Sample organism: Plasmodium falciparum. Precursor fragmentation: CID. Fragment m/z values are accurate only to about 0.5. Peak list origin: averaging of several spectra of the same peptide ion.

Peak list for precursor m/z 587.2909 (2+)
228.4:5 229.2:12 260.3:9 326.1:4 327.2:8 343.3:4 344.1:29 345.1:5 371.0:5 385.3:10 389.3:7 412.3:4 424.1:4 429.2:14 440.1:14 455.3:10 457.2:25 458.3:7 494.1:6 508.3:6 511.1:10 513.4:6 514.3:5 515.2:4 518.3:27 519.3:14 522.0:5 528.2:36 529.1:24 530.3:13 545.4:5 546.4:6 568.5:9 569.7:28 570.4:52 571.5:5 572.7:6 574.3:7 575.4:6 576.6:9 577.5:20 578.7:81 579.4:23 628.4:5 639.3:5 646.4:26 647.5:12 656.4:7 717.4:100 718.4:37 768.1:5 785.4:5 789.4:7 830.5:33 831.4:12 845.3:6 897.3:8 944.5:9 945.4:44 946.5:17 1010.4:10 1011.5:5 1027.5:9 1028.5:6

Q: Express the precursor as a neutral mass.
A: It is 1172.567 Da, since (m/z − 1.00728) × 2 gives that value.

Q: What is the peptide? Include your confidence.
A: NNDIAQEEIK (0.99)

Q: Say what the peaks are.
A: b2 = 229.2, y2 = 260.3, b3-H2O = 326.1, b3-NH3 = 327.2, b3 = 344.1, y3 = 389.3, a4 = 429.2, b4-NH3 = 440.1, b4 = 457.2, b4 iso1 = 458.3, b5-NH3 = 511.1, y4 = 518.3, b5 = 528.2, precursor-H2O^2 = 578.7, b6-NH3 = 639.3, y5 = 646.4, y5 iso1 = 647.5, b6 = 656.4, y6 = 717.4, y6 iso1 = 718.4, b7 = 785.4, y7 = 830.5, y7 iso1 = 831.4, b8-NH3 = 897.3, y8 = 945.4, y8 iso1 = 946.5, b9-NH3 = 1010.4, b9-NH3 iso1 = 1011.5, b9 = 1027.5, b9 iso1 = 1028.5

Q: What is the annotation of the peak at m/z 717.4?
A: At m/z 717.4: y6, corresponding to the last 6 residues (AQEEIK), charge 1+.

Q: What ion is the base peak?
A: Assignment for m/z 717.4: y6, i.e. the last 6 residues (AQEEIK), charge 1+.

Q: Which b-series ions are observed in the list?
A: b2, b3, b4, b5, b6, b7 and b9.